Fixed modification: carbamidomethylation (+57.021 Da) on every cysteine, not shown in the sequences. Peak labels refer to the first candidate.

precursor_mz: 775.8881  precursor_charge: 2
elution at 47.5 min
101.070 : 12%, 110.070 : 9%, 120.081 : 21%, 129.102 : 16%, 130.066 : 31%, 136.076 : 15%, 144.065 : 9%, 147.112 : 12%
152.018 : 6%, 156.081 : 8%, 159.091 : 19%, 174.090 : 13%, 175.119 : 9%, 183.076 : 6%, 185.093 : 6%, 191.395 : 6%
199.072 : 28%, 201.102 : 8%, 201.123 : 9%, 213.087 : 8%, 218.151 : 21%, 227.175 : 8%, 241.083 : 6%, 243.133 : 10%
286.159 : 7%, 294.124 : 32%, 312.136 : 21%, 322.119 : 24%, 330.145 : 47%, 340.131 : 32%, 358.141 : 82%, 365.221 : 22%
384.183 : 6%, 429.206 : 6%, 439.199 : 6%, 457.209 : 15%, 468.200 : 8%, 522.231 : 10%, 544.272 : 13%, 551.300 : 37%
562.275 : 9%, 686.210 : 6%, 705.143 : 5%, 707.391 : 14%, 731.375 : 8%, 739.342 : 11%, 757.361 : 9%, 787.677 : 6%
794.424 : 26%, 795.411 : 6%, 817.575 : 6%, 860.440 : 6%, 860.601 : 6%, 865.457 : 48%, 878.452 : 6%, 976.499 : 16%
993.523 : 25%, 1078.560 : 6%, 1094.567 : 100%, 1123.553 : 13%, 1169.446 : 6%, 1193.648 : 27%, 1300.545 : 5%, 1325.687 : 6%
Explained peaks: 147.112 (y1 +K); 218.151 (y2 +A); 365.221 (y3 +F); 551.300 (y4 +W); 707.391 (y6 +GV); 794.424 (y7 +S); 865.457 (y8 +A); 993.523 (y9 +Q); 1094.567 (y10 +T); 1193.648 (y11 +V); 358.141 (b2 +(ac)-EW); 457.209 (b3 +V); 757.361 (b6 +TQA); 129.102 (y1-H2O); 201.123 (y2-NH3); 976.499 (y9-NH3); 340.131 (b2-H2O); 439.199 (b3-H2O); 739.342 (b6-H2O); 144.065 (a1); 330.145 (a2); 101.070 (immonium Q); 120.081 (immonium F); 159.091 (immonium W)
Proposed peptide: (ac)-EWVTQASGVWFAK
Probability correct: 99%
Lower-ranked matches: none found
PTMs: acetylation on the N-terminus
Chemical formula: C74H103N17O20
Calculated monoisotopic mass: 1549.7565 Da
Share of listed intensity explained: 61%
Cleavages seen: 10 of 12
Protein match: Carboxypeptidase A1 (CPA1, P15085)
Protein positions: 182-194
Species: Homo sapiens
Precursor neutral mass: 1549.762 Da

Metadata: Sample origin: Homo sapiens. Cleavage enzyme: trypsin. Fragmentation was done with HCD.